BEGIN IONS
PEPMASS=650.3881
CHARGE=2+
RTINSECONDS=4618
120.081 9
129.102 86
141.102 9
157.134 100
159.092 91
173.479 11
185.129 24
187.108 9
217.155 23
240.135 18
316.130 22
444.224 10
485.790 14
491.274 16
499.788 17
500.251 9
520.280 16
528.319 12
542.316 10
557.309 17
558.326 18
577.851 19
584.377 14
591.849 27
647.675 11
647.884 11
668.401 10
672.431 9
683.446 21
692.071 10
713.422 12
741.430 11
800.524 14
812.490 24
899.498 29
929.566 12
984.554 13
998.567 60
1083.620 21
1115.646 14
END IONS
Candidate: AIWEKIKDVVV 99%
Elemental formula: C62H102N14O16; Calculated monoisotopic mass: 1298.7598 Da; Backbone bonds with an ion: 8 of 10; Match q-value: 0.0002; Source protein: Tubulin monoglutamylase TTLL4 (TTLL4, Q14679); Protein positions: 852-862; Species: Homo sapiens; Measured neutral mass: 1298.762 Da; Order not fixed by the main ion series: A1-I2, K7-D8
Peak annotations: 157.134 a2, 159.092 immonium W, 185.129 b2, 217.155 y2, 316.130 internal WE, 444.224 internal WEK, 500.251 b4, 542.316 b9²⁺, 557.309 internal IWEK, 558.326 y9²⁺, 591.849 b10²⁺, 672.431 y6, 741.430 b6, 800.524 y7, 929.566 y8, 984.554 b8, 1083.620 b9, 1115.646 y9

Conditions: The sample is from Homo sapiens. The peptides were not produced by a protease digestion step. The fragmentation method was HCD, and the measurements were made on Orbitrap Fusion.